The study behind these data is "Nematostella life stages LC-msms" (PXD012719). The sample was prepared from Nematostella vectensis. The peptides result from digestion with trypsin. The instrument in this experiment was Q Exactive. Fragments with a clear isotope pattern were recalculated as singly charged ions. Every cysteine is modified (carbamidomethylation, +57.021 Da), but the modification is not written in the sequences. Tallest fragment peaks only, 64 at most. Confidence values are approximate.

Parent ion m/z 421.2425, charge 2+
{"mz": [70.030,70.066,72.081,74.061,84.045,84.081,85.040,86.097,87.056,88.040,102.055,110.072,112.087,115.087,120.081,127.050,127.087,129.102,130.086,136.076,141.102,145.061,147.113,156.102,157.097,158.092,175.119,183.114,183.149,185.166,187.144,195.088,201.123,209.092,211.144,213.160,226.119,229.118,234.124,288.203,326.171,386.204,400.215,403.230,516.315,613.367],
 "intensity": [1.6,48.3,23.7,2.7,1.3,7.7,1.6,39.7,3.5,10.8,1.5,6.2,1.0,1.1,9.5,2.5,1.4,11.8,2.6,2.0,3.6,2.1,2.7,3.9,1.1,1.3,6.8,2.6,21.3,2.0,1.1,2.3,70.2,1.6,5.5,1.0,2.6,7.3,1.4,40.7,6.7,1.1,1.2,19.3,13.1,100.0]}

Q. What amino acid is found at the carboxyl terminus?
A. Arginine, symbol R.

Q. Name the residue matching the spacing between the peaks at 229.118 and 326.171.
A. Here the gap is 97.053, a match for proline (P) with its residue mass of 97.053.

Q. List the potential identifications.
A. DIPIDLR (confident)

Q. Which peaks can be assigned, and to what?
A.
- 175.12: y1 +R
- 288.20: y2 +L
- 403.23: y3 +D
- 516.32: y4 +I
- 613.37: y5 +P
- 229.12: b2 +DI
- 326.17: b3 +P
- 158.09: y1-NH3
- 386.20: y3-NH3
- 88.04: a1
- 201.12: a2
- 183.15: internal-IP-CO
- 211.14: internal-IP
- 70.07: imm P
- 86.10: imm L/I
- 112.09: imm R-NH3

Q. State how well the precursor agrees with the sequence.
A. The calculated value is m/z 421.2425, and the resulting error is -0.1 ppm.

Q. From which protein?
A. FAD-binding PCMH-type domain-containing protein (NEMVEDRAFT_v1g50036, A7RU77), residues 1131 to 1137.